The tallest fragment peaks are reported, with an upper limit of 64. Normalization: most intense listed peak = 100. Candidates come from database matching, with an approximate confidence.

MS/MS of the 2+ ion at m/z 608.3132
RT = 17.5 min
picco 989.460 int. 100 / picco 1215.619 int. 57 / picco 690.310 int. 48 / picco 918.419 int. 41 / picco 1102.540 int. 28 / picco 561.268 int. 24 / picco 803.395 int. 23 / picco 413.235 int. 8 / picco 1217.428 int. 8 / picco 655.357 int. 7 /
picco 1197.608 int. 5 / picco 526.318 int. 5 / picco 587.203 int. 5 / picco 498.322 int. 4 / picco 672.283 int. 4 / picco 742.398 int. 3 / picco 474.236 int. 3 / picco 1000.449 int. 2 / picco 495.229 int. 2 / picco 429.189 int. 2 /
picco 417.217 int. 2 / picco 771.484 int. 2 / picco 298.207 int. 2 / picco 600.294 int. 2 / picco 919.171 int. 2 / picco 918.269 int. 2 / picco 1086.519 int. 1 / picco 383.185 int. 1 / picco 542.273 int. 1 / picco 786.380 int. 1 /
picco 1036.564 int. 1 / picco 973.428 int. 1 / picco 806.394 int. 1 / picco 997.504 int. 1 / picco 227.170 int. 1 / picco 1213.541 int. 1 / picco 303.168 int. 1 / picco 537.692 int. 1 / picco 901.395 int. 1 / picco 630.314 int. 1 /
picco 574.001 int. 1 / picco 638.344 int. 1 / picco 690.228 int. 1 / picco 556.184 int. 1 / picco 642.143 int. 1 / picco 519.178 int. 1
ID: ILADIESGNQR, 99%
Mods: none | Mass error: -11.2 ppm | Backbone bonds with an ion: 8 of 10 | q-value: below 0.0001 | Protein match: Uncharacterized protein (PDIGIT_LOCUS7175, A0A9W4UFV2) | Location: 19-29 | Neutral mass: 1214.612 Da | Order not shown by the fragments: N9-R11
Ion assignments: 227.17 b2, 298.21 b3, 413.24 b4, 417.22 y3, 474.24 y4, 495.23 y9^2, 498.32 a5, 526.32 b5, 561.27 y5, 655.36 b6, 690.31 y6, 742.40 b7, 803.40 y7, 901.40 y8-NH3, 918.42 y8, 989.46 y9, 1102.54 y10, 1215.62 prec

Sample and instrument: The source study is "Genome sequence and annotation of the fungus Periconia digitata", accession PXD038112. The biological source of the sample is Periconia digitata. Experimental condition: strain: Y3 (CNCM I-4278); material: mycelium. Protease: trypsin. Instrument used: timsTOF Pro.